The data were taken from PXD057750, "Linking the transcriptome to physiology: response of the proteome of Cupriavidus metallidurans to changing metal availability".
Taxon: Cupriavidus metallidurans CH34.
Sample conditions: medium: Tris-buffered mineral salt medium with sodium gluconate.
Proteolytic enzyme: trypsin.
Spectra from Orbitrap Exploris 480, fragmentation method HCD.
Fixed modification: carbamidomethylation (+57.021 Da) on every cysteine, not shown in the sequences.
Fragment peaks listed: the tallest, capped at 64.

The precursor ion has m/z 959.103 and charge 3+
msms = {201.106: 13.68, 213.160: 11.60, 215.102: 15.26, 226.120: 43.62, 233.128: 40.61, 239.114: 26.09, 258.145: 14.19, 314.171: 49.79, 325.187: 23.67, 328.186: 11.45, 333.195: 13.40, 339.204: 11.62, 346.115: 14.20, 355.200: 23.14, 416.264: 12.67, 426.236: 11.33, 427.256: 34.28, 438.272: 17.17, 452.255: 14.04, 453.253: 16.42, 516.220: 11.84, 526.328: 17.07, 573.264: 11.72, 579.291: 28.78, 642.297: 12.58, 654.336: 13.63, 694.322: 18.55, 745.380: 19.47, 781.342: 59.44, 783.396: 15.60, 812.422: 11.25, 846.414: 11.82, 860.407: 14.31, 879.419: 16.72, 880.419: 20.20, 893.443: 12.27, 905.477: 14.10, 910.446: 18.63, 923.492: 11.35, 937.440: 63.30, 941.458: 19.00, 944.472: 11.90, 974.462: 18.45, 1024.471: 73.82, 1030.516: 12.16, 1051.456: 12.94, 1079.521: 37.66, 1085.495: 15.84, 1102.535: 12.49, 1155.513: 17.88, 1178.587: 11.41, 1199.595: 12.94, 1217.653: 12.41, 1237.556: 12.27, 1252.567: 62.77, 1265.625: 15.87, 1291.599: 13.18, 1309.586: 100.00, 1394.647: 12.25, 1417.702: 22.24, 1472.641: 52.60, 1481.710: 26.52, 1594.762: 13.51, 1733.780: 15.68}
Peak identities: y4 at 579.291 | y5 at 694.322 | y6 at 781.342 | y7 at 880.419 | y8 at 937.440 | y9 at 1024.471 | y10 at 1155.513 | y11 at 1252.567 | y12 at 1309.586 | y13 at 1472.641 | b2 at 215.102 | b3 at 314.171 | b4 at 427.256 | b5 at 526.328 | internal VL at 213.160 | internal DVL at 328.186
Best candidate: VDVLVCNAASNPYYGPMSGVSDEQFR, almost certain
Modified residues: only the fixed ones
Formula: C124H187N33O42S2
Calculated mass: 2874.2953 Da
Explained intensity: 44%
Bond coverage: 14 of 25
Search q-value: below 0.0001
From protein: Short-chain dehydrogenase/reductase SDR (Rmet_4745, Q1LE19)
Protein positions: 88-113
Organism: Cupriavidus metallidurans
Residues the ladder does not order: V1-D2, C6-Y13, E23-R26